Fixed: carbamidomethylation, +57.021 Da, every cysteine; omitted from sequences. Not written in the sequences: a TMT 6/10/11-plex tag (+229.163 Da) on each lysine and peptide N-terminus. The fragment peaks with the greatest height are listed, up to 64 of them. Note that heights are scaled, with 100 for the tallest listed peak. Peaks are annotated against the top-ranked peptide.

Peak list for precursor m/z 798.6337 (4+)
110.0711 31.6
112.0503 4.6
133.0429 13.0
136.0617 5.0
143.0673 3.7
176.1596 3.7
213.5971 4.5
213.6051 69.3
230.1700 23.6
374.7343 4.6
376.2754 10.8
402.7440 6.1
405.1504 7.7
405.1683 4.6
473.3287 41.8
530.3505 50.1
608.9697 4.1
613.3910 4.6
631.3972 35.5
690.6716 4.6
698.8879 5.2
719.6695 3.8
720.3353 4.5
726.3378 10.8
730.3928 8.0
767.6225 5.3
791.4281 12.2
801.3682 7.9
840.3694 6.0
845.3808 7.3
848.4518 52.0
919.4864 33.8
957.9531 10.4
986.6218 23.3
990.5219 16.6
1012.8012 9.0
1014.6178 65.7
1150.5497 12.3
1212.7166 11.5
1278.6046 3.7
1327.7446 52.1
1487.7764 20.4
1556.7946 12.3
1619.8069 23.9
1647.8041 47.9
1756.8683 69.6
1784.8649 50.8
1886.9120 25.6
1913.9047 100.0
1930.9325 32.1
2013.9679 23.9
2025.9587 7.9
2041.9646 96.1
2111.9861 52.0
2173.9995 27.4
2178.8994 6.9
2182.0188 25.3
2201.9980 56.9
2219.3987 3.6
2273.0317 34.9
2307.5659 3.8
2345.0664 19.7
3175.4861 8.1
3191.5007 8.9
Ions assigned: 376.2754 is y1+ +K; 473.3287 is y2+ +P; 530.3505 is y3+ +G; 631.3972 is y4+ +T; 791.4281 is y5+ +C; 848.4518 is y6+ +G; 919.4864 is y7+ +A; 990.5219 is y8+ +A; 1150.5497 is y9+ +C; 1278.6046 is y10+ +Q; 402.7440 is b3++ +CKG; 1014.6178 is b5+ +PL; 1212.7166 is b7+ +PT; 1327.7446 is b8+ +D; 1487.7764 is b9+ +C; 1647.8041 is b10+ +C; 1784.8649 is b11+ +H; 1913.9047 is b12+ +E; 2041.9646 is b13+ +Q; 2201.9980 is b14+ +C; 2273.0317 is b15+ +A; 613.3910 is y4-H2O+; 986.6218 is a5+; 1619.8069 is a10+; 1756.8683 is a11+; 2013.9679 is a13+; 2173.9995 is a14+; 3191.5007 is prec+; 110.0711 is imm(H); 133.0429 is imm(C(cam)); 230.1700 is whole tag
Matches:
#1 CKGPLPTDCCHEQCAAGCTGPK, almost certain, 99%
Elemental formula: C122[13C]12H218N35[15N]3O41S5
Calculated monoisotopic mass: 3190.5059 Da
Share of listed intensity explained: 73%
Bond coverage: 17 of 21
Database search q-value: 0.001
Source protein: Receptor tyrosine-protein kinase erbB-2 (ERBB2, P04626)
Protein positions: 227-248
Organism: Homo sapiens
Precursor neutral mass: 3190.506 Da
Residues the ladder does not order: C1-G3, P4-L5, P6-T7

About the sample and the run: Sample species: Homo sapiens. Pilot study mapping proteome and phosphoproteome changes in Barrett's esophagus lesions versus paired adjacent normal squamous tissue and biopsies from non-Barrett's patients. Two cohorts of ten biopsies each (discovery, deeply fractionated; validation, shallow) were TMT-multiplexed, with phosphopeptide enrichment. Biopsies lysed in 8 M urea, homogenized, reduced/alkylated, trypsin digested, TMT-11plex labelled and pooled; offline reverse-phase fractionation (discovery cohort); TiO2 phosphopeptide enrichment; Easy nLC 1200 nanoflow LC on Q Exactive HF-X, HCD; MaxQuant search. Recorded for this sample: material: esophageal biopsy; multiplexed: Barrett's esophagus, paired adjacent normal and non-Barrett's control biopsies. Cleaved with trypsin. These spectra were measured on Q Exactive HF-X. Fragment peaks have been charge-reduced to 1+ wherever their charge could be determined.